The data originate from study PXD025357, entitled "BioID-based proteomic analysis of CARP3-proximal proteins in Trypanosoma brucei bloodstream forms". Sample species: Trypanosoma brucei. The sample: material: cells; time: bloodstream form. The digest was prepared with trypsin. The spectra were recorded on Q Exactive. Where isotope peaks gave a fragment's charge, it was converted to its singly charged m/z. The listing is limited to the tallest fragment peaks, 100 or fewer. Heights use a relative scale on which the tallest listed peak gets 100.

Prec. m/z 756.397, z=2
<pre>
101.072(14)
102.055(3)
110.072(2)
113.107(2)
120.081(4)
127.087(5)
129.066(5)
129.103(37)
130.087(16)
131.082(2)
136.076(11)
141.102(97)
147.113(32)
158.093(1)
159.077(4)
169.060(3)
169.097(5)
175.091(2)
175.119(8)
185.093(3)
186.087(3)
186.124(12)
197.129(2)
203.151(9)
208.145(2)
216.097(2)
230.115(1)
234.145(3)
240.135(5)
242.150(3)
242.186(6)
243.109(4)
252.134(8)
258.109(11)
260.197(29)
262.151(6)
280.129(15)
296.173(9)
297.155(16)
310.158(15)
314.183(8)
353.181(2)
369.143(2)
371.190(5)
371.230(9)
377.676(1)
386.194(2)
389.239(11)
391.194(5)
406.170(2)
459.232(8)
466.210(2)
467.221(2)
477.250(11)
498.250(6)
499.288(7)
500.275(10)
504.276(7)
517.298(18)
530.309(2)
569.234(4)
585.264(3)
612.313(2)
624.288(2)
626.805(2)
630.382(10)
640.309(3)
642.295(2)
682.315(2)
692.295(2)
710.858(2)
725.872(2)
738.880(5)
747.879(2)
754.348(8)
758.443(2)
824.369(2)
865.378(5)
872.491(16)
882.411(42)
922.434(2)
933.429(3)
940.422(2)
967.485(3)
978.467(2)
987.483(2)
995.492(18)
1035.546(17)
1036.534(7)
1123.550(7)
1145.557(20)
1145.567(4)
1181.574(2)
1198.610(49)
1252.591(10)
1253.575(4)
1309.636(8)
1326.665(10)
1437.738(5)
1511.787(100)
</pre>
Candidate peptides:
  K(cam)QYYNQIQELK [0.80]
  (cam)-KQYYNQIQELK [0.10]
These differ only in where the modification sits.
Protein match: Kinesin-like protein (Tb10.61.1750, Q388B7) | Precursor neutral mass: 1510.779 Da
Labelled peaks (first sequence): {"147.113": "y1", "260.197": "y2", "389.239": "y3", "517.298": "y4", "630.382": "y5", "758.443": "y6", "872.491": "y7", "1035.546": "y8", "1198.610": "y9", "1326.665": "y10", "314.183": "b2", "477.250": "b3", "640.309": "b4", "754.348": "b5", "377.676": "b5^2", "882.411": "b6", "995.492": "b7", "498.250": "b7^2", "1123.550": "b8", "1252.591": "b9", "626.805": "b9^2", "129.103": "y1-H2O", "130.087": "y1-NH3", "242.186": "y2-H2O", "371.230": "y3-H2O", "499.288": "y4-H2O", "500.275": "y4-NH3", "1181.574": "y9-NH3", "1309.636": "y10-NH3", "296.173": "b2-H2O", "297.155": "b2-NH3", "459.232": "b3-H2O", "865.378": "b6-NH3", "978.467": "b7-NH3", "612.313": "a4", "747.879": "precursor-NH3^2", "1511.787": "precursor", "230.115": "int. QE-CO", "242.150": "int. QI", "243.109": "int. NQ", "258.109": "int. QE", "353.181": "int. IQE-H2O", "371.190": "int. IQE", "406.170": "int. YNQ", "569.234": "int. QYYN", "101.072": "immonium Q", "102.055": "immonium E", "136.076": "immonium Y"}